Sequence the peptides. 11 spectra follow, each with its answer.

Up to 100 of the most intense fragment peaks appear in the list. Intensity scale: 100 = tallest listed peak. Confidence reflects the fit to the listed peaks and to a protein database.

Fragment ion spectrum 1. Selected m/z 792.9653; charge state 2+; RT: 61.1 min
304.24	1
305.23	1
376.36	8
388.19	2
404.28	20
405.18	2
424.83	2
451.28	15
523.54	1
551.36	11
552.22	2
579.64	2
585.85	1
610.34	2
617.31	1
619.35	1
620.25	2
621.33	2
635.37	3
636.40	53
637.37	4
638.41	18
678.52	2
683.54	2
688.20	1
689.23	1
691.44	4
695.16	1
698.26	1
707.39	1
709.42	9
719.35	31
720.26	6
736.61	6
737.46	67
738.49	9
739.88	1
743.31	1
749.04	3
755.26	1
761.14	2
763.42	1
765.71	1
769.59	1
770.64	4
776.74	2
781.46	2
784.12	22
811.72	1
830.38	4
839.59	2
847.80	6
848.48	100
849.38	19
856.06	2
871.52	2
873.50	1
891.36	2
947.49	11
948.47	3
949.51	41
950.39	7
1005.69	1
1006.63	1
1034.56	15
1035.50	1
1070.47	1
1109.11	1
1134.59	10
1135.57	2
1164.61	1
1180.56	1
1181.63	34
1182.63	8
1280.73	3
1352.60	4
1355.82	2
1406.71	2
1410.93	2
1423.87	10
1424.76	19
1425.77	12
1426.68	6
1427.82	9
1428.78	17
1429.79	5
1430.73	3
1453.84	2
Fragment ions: y1 +K[TMTpro] 451.28 | y3 +GQ 636.40 | y5 +PD 848.48 | y5++ 424.83 | y6 +V 947.49 | y7 +S 1034.56 | y8 +F 1181.63 | b1 +[TMTpro]-V 404.28 | b2 +F 551.36 | b3 +S 638.41 | b4 +V 737.46 | b6 +PD 949.51 | b8 +GQ 1134.59 | y5-H2O 830.38 | b4-H2O 719.35 | a3 610.34 | a4 709.42 | precursor-H2O++ 784.12 | b1 13C 405.18 | b2 13C 552.22 | y3 13C 637.37 | b4-H2O 13C 720.26 | b4 13C 738.49 | y5 13C 849.38 | y6 13C 948.47 | b6 13C 950.39 | y7 13C 1035.50 | b8 13C 1135.57 | y8 13C 1182.63
Sequence: [TMTpro]-VFSVPDGQK[TMTpro] [99%]

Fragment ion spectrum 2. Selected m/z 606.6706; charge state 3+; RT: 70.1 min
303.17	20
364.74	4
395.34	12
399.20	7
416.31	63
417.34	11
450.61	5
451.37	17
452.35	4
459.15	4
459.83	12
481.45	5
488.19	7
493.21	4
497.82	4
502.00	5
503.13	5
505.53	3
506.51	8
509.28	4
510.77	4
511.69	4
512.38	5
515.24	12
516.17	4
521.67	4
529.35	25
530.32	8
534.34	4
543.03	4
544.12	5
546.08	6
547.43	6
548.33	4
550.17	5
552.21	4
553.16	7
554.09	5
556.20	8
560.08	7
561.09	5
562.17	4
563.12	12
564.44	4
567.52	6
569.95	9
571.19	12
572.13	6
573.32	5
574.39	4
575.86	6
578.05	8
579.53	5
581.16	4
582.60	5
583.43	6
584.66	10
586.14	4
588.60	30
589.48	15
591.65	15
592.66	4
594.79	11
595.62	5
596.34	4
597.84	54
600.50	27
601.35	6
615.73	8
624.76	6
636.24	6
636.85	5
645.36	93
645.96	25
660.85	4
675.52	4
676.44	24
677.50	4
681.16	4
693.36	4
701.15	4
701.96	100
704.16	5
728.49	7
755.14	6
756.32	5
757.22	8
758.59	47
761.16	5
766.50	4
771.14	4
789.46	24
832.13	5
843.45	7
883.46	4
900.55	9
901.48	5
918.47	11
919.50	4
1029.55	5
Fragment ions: y2 +QR 303.17 | y3 +L 416.31 | y4 +I 529.35 | y5 +A 600.50 | y6 +Q 728.49 | y6++ 364.74 | y7 +D 843.45 | y9 +EG 1029.55 | y9++ 515.24 | b3 +[TMTpro]-EEI 676.44 | b4 +L 789.46 | b4++ 395.34 | b5 +E 918.47 | b5++ 459.83 | b9++ 645.36 | b10++ +I 701.96 | b11++ +L 758.59 | y8 or b5-H2O 900.55 | y3 13C 417.34 | y4 13C 530.32 | y5 13C 601.35 | b3 13C 677.50 | b5 13C 919.50
Sequence: [TMTpro]-EEILEGDQAILQR [99%]

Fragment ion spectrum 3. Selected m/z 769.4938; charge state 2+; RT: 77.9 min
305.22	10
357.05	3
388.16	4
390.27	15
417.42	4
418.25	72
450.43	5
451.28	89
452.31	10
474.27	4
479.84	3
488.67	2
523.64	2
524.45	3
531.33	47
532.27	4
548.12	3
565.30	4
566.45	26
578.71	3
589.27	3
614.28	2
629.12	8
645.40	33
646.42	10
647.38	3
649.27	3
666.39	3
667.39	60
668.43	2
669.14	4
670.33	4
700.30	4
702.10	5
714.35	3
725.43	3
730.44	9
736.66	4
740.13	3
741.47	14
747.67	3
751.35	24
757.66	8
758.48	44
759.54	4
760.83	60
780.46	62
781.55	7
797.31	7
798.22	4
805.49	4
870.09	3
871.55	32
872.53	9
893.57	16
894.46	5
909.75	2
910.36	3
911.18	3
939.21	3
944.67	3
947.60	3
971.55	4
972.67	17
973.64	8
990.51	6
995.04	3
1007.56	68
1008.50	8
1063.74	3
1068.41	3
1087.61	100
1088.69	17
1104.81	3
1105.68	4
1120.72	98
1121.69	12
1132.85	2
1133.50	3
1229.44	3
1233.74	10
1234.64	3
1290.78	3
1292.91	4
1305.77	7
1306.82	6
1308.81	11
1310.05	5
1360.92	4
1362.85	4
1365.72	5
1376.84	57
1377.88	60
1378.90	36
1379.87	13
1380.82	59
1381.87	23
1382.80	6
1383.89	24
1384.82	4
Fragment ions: y1 +K[TMTpro] 451.28 | y2 +D 566.45 | y3 +T 667.39 | y4 +L 780.46 | y5 +I 893.57 | y6 +N 1007.56 | y7 +I 1120.72 | b1 +[TMTpro]-I 418.25 | b2 +I 531.33 | b3 +N 645.40 | b4 +I 758.48 | b5 +L 871.55 | b6 +T 972.67 | b7 +D 1087.61 | y6-NH3 990.51 | b4-NH3 741.47 | a1 390.27 | a6 944.67 | precursor-H2O++ 760.83 | y1 13C 452.31 | b2 13C 532.27 | b3 13C 646.42 | y3 13C 668.43 | b4 13C 759.54 | y4 13C 781.55 | b5 13C 872.53 | y5 13C 894.46 | b6 13C 973.64 | y6 13C 1008.50 | b7 13C 1088.69 | y7 13C 1121.69
Sequence: [TMTpro]-IINILTDK[TMTpro] [99%]

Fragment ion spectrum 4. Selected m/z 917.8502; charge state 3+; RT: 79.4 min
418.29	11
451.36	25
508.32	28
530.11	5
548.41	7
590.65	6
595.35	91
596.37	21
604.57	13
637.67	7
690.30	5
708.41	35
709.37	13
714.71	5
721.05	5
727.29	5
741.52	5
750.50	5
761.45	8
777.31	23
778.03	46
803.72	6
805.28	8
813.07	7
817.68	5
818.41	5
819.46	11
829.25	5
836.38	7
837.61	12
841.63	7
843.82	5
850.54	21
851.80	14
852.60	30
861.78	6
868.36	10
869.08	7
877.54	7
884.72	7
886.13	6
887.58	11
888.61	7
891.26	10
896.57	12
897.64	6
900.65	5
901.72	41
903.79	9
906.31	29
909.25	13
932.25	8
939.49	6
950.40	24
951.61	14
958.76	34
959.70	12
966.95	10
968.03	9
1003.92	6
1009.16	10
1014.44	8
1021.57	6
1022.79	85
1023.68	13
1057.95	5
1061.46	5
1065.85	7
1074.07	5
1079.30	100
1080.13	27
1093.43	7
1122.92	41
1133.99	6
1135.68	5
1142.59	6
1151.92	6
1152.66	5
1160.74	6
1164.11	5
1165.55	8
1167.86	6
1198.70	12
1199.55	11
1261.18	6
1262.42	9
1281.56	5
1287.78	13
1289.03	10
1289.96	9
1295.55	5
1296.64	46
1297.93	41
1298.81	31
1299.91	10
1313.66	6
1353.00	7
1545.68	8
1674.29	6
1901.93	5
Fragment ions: y1 +K[TMTpro] 451.36 | y2 +G 508.32 | y3 +S 595.35 | y4 +I 708.41 | y5 +Q 836.38 | y6 +N 950.40 | y8 +C[Methylthio]V 1198.70 | y9 +D 1313.66 | y15 1901.93 | y16++ +K[TMTpro] 1167.86 | b1 +[TMTpro]-L 418.29 | b2 +K[TMTpro] 850.54 | b5++ +PFL 604.57 | b9++ 777.31 | b10++ +C[Methylthio] 851.80 | b11++ +V 901.72 | b12++ +N 958.76 | b13++ +Q 1022.79 | b14++ +I 1079.30 | b15++ +S 1122.92 | y5-H2O 818.41 | y5-NH3 819.46 | y9-NH3 1296.64 | y3 13C 596.37 | y4 13C 709.37 | y8 13C 1199.55
Sequence: [TMTpro]-LK[TMTpro]PFLGSSDC[Methylthio]VNQISGK[TMTpro] [99%]

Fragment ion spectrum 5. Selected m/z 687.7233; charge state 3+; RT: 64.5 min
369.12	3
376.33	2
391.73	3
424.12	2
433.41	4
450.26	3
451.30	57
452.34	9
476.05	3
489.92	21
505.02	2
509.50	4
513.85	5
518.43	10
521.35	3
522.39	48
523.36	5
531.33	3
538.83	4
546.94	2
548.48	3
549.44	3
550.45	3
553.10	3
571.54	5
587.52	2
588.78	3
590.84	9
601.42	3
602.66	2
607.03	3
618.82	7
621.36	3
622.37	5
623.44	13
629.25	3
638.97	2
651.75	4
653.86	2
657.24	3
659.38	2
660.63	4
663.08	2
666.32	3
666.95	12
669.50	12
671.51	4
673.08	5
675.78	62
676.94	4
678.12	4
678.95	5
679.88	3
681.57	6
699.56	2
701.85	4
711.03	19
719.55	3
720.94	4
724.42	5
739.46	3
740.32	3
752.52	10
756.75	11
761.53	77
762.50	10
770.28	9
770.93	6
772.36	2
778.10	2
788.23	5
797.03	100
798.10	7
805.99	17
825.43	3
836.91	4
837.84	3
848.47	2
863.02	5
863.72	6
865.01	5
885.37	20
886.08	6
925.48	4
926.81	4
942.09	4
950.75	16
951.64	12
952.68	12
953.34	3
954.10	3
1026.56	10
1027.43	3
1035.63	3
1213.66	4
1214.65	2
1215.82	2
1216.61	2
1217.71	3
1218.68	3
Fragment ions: y1 +K[TMTpro] 451.30 | y2 +A 522.39 | y3 +T 623.44 | y4 +T 724.42 | y5 +T 825.43 | y7 +PL 1035.63 | y7++ 518.43 | b6 925.48 | b7 +T 1026.56 | b10++ +PLT 669.50 | b12++ +TT 770.28 | b13++ +A 805.99 | b11-H2O++ 711.03 | b12-H2O++ 761.53 | b13-H2O++ 797.03 | y1 13C 452.34 | y2 13C 523.36 | b7 13C 1027.43
Sequence: [TMTpro]-MASPAYTPLTTTAK[TMTpro] [99%]

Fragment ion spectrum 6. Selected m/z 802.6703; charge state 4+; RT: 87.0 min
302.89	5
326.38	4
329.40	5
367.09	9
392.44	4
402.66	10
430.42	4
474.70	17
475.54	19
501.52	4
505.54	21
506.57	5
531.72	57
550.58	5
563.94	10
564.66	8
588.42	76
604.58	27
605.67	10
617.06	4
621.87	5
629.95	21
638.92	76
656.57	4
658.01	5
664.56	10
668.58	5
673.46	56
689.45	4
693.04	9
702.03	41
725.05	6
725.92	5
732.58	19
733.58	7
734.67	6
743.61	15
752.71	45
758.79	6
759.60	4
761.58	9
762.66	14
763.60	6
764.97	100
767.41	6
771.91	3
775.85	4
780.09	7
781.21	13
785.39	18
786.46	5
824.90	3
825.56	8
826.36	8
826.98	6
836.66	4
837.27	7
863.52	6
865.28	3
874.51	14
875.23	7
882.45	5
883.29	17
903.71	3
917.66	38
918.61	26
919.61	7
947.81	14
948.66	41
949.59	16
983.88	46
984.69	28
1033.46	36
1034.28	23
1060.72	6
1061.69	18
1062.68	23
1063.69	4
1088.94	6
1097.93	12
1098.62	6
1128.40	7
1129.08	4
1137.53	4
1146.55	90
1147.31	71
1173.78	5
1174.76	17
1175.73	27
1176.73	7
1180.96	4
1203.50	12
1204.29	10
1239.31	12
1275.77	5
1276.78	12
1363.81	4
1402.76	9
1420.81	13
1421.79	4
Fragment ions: y4 501.52 | y5 +S 588.42 | y11++ 668.58 | y12++ +I 725.05 | y17++ 983.88 | y18++ +V 1033.46 | y19++ +E 1097.93 | y20++ +P 1146.55 | y21++ +N 1203.50 | y22+++ +A 826.36 | b1 +[TMTpro]-S 392.44 | b2 +L 505.54 | b3 +V 604.58 | b4 +Q 732.58 | b6 +AN 917.66 | b23++ 1402.76 | b2 13C 506.57 | b3 13C 605.67 | b4 13C 733.58 | b6 13C 918.61
Sequence: [TMTpro]-SLVQANPEVAMDSIIHMTQHISPTQR [99%]

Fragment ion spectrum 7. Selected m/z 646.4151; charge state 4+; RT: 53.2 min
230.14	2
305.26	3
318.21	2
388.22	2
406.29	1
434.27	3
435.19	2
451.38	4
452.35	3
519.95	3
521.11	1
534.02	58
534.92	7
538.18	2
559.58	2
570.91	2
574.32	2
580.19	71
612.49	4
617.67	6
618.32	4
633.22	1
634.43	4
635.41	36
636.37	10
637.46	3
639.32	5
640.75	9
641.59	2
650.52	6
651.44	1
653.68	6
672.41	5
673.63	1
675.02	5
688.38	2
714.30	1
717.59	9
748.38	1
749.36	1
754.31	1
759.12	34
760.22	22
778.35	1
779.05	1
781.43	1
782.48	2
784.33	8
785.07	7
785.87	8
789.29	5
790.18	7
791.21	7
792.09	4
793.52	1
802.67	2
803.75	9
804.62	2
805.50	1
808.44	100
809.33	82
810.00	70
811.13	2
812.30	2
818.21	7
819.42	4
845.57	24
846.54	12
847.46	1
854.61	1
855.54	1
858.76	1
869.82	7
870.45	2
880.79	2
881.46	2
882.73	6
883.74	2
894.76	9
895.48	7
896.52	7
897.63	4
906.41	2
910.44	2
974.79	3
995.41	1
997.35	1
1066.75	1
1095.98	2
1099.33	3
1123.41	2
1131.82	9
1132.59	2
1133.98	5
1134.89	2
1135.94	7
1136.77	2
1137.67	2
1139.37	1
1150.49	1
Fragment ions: y1 +K[TMTpro] 451.38 | y3 +PS 635.41 | y5 +PL 845.57 | y7++ +AK[TMTpro] 675.02 | y9++ +PA 759.12 | y12+++ +SLK[TMTpro] 717.59 | b3 +[TMTpro]-ESL 634.43 | b4++ +K[TMTpro] 534.02 | b8+++ 580.19 | b10++ +PL 974.79 | y3 13C 636.37 | y5 13C 846.54
Sequence: [TMTpro]-ESLK[TMTpro]PAAK[TMTpro]PLPSK[TMTpro] [99%]

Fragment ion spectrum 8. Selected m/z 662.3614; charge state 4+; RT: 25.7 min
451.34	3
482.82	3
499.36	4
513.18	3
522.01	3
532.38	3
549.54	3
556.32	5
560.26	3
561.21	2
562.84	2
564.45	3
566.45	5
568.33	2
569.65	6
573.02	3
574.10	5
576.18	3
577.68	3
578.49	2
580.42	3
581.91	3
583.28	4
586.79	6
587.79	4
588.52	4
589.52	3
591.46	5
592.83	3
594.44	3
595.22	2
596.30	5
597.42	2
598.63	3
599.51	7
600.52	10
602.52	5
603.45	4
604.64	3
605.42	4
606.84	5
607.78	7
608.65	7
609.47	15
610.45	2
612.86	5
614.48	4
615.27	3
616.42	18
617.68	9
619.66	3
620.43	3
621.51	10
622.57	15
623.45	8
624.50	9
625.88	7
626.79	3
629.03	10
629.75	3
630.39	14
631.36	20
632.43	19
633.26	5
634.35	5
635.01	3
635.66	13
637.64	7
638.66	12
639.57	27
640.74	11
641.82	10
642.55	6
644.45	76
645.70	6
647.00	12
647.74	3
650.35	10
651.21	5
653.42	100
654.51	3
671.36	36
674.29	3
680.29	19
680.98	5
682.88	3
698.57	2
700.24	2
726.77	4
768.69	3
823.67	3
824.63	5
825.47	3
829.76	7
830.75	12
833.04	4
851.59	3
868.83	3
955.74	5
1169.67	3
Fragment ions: y1 +K[TMTpro] 451.34 | y3 +SA 609.47 | y5 +NQ 851.59 | b2 +[TMTpro]-GH 499.36 | b3 +T 600.52 | b13+++ 680.29 | y3 13C 610.45
Sequence: [TMTpro]-GHTHSSAEHDK[TMTpro]NQSAK[TMTpro] [90%]

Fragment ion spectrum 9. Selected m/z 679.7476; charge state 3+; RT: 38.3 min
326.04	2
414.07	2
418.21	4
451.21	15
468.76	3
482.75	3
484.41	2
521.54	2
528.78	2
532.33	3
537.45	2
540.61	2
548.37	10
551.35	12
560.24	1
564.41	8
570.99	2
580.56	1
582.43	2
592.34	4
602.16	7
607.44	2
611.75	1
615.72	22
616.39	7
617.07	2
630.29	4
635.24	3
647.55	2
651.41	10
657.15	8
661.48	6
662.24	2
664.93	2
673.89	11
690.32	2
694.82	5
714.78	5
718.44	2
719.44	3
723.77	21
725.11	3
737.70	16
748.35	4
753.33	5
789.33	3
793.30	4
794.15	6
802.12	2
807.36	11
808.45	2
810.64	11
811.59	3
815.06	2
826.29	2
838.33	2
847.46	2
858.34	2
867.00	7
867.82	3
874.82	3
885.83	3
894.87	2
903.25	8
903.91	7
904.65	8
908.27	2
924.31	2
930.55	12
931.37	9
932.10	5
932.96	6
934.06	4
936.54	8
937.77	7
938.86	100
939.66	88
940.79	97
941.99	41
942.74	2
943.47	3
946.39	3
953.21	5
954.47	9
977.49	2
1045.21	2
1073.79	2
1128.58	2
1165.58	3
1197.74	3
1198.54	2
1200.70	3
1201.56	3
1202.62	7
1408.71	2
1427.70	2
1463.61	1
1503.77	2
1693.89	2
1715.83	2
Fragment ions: y1 +K[TMTpro] 451.21 | y2 +L 564.41 | y4 +EN 807.36 | y5++ +E 468.76 | y7++ +K[TMTpro]H 753.33 | y8++ +N 810.64 | b1 +[TMTpro]-L 418.21 | b2 +N 532.33 | b3++ +K[TMTpro] 482.75 | b4++ +H 551.35 | b5++ +E 615.72 | b7++ +EN 737.70 | b8++ +L 794.15 | precursor-H2O+++ 673.89 | y4 13C 808.45
Sequence: [TMTpro]-LNK[TMTpro]HEENLK[TMTpro] [99%]

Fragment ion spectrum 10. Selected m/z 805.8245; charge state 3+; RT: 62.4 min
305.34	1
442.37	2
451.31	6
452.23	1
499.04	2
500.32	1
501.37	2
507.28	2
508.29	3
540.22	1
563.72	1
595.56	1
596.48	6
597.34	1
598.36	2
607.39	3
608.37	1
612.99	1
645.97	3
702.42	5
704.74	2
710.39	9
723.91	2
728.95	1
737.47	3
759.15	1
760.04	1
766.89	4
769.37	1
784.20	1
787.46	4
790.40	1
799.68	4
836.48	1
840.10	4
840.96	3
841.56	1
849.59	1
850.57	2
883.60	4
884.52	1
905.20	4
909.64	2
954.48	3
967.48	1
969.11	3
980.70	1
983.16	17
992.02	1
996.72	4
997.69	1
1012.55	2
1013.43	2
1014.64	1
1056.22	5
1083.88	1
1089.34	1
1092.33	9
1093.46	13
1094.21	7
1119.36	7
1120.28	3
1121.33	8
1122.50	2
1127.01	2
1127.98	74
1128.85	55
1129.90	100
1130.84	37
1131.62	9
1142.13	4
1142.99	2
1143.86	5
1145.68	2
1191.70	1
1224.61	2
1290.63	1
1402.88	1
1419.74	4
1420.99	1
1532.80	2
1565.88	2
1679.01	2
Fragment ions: y1 +K[TMTpro] 451.31 | y2 +K[TMTpro] 883.60 | y3++ +L 499.04 | y8++ 840.10 | b1 +[TMTpro]-K[TMTpro] 737.47 | b3++ +LY 507.28 | b5++ +C[Methylthio]Q 645.97 | b6 +E 1419.74 | b6++ 710.39 | b7++ +L 766.89 | b8++ +K[TMTpro] 983.16 | y1 13C 452.23 | y2 13C 884.52
Sequence: [TMTpro]-K[TMTpro]LYC[Methylthio]QELK[TMTpro]K[TMTpro] [90%]

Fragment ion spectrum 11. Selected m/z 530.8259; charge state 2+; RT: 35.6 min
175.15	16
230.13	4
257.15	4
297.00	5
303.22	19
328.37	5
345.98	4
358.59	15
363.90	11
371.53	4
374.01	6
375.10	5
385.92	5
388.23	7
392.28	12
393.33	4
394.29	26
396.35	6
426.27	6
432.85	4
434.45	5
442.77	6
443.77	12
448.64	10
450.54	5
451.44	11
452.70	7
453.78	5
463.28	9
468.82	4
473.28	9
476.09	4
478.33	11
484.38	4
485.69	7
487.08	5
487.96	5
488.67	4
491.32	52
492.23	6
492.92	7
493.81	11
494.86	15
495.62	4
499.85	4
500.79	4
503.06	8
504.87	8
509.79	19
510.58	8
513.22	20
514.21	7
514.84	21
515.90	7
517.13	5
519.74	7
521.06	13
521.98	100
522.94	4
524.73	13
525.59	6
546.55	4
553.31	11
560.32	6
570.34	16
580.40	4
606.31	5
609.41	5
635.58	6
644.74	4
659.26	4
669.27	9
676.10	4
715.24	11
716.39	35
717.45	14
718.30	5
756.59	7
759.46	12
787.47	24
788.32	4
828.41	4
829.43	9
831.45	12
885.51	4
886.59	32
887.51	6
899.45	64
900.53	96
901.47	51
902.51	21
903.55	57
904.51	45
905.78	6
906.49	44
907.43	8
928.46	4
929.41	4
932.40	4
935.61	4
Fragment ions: y1 +R 175.15 | y6 669.27 | b1 +[TMTpro]-S 392.28 | b2 +V 491.32 | b4 +PQ 716.39 | b5 +A 787.47 | b6 +V 886.59 | y2-NH3 257.15 | y5-NH3 553.31 | a2 463.28 | a3 560.32 | a5 759.46 | y4 or b2-H2O 473.28 | y5 or b3-H2O 570.34 | precursor-H2O++ 521.98 | b1 13C 393.33 | b2 13C 492.23 | b4 13C 717.45 | b5 13C 788.32 | b6 13C 887.51
Sequence: [TMTpro]-SVPQAVR [98%]

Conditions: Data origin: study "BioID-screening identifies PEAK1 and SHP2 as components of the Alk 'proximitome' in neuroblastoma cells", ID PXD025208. Taxon: Homo sapiens. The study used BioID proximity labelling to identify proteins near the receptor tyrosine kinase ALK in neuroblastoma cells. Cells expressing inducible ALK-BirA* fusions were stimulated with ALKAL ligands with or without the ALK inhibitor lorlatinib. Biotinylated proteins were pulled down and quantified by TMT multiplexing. Sample details: strain: neuroblastoma cell line expressing inducible ALK-BirA*; material: cells; extract: streptavidin pull-down of biotinylated proteins. Peptides were produced with trypsin as the protease. The mass spectrometer used was Orbitrap Fusion Lumos, with CID as the fragmentation method. Fragment m/z values are accurate only to about 0.5.